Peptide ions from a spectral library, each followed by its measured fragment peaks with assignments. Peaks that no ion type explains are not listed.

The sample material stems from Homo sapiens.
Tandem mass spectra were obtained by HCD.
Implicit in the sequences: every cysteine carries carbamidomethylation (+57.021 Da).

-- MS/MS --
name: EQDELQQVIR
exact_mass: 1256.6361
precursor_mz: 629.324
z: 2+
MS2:
m=175.12;h=371 y1
m=217.08;h=61 int(DE-CO)
m=227.07;h=32 int(DE-H2O)
m=240.10;h=477 b2-H2O
m=241.08;h=66 b2-NH3
m=242.15;h=32 int(LQ)
m=244.09;h=31 int(QD)
m=245.08;h=485 int(DE)
m=258.11;h=88 b2
m=271.18;h=40 y2-NH3
m=288.20;h=354 y2
m=355.12;h=493 b3-H2O
m=358.16;h=106 int(DEL)
m=373.13;h=41 b3
m=387.27;h=288 y3
m=484.17;h=312 b4-H2O
m=497.32;h=45 y4-H2O
m=498.30;h=74 y4-NH3
m=502.18;h=31 b4
m=515.33;h=612 y4
m=555.80;h=52 y9-H2O++
m=597.25;h=106 b5-H2O
m=626.36;h=220 y5-NH3
m=643.39;h=1000 y5
m=739.45;h=44 y6-NH3
m=756.47;h=722 y6
m=853.36;h=35 b7-H2O
m=867.50;h=90 y7-H2O
m=885.51;h=322 y7
m=952.44;h=31 b8-H2O
m=982.53;h=48 y8-H2O
m=983.52;h=51 y8-NH3
m=1000.54;h=926 y8
m=1111.58;h=46 y9-NH3
Confidence in the match: 99%

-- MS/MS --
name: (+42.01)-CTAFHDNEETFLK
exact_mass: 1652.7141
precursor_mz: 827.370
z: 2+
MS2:
m=249.12;h=125 int(TF)
m=253.09;h=106 int(HD)
m=260.20;h=858 y2
m=286.08;h=493 b2-H2O
m=304.10;h=579 b2
m=357.12;h=637 b3-H2O
m=375.13;h=552 b3
m=407.26;h=402 y3
m=508.31;h=237 y4
m=566.77;h=732 y9++
m=615.22;h=126 b10-H2O++
m=637.35;h=117 y5
m=640.30;h=162 y10++
m=659.26;h=197 b5
m=774.29;h=178 b6
m=880.43;h=208 y7
m=995.47;h=793 y8
m=1017.37;h=468 b8
m=1132.53;h=933 y9
m=1146.41;h=628 b9
m=1229.45;h=1000 b10-H2O
m=1247.44;h=682 b10
m=1279.60;h=227 y10
m=1366.52;h=194 a11
m=1394.52;h=212 b11
Confidence in the match: 90%

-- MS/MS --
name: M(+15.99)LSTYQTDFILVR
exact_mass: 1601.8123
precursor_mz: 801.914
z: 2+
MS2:
m=120.08;h=83 immonium F
m=136.08;h=161 immonium Y
m=175.12;h=192 y1
m=197.13;h=150 b2-CH4SO
m=233.13;h=1000 a2
m=261.13;h=740 b2
m=274.19;h=97 y2
m=284.16;h=67 b3-CH4SO
m=330.15;h=53 b3-H2O
m=348.16;h=162 b3
m=385.21;h=30 b4-CH4SO
m=387.27;h=243 y3
m=431.19;h=114 b4-H2O
m=500.36;h=71 y4
m=548.27;h=39 b5-CH4SO
m=594.26;h=45 b5-H2O
m=647.42;h=257 y5
m=762.45;h=180 y6
m=863.50;h=500 y7
m=974.54;h=79 y8-NH3
m=991.56;h=590 y8
m=1154.62;h=417 y9
m=1255.67;h=464 y10
m=1324.68;h=68 y11-H2O
m=1325.69;h=78 y11-H2O iso1
m=1342.70;h=764 y11
Confidence in the match: 99%

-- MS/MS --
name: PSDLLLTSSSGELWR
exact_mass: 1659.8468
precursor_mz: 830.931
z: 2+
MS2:
m=157.10;h=34 a2
m=175.12;h=65 y1
m=185.09;h=70 b2
m=227.17;h=39 int(LL)
m=229.12;h=29 int(DL)
m=282.11;h=95 b3-H2O
m=300.12;h=600 b3
m=316.15;h=33 int(SDL)
m=342.20;h=39 int(DLL)
m=361.20;h=48 y2
m=385.21;h=287 a4
m=395.19;h=34 b4-H2O
m=413.20;h=555 b4
m=429.23;h=29 int(SDLL)
m=474.28;h=61 y3
m=498.29;h=220 a5
m=508.28;h=88 b5-H2O
m=526.29;h=441 b5
m=603.32;h=12 y4
m=611.38;h=90 a6
m=621.36;h=40 b6-H2O
m=639.37;h=122 b6
m=660.35;h=69 y5
m=722.41;h=56 b7-H2O
m=740.42;h=46 b7
m=747.38;h=120 y6
m=809.44;h=15 b8-H2O
m=821.92;h=34 p-H2O++
m=834.41;h=198 y7
m=921.44;h=486 y8
m=1004.48;h=41 y9-H2O
m=1022.49;h=1000 y9
m=1117.55;h=64 y10-H2O
m=1135.58;h=829 y10
m=1230.65;h=16 y11-H2O
m=1248.66;h=296 y11
m=1361.74;h=63 y12
m=1476.77;h=59 y13
m=1563.79;h=31 y14
Confidence in the match: 99%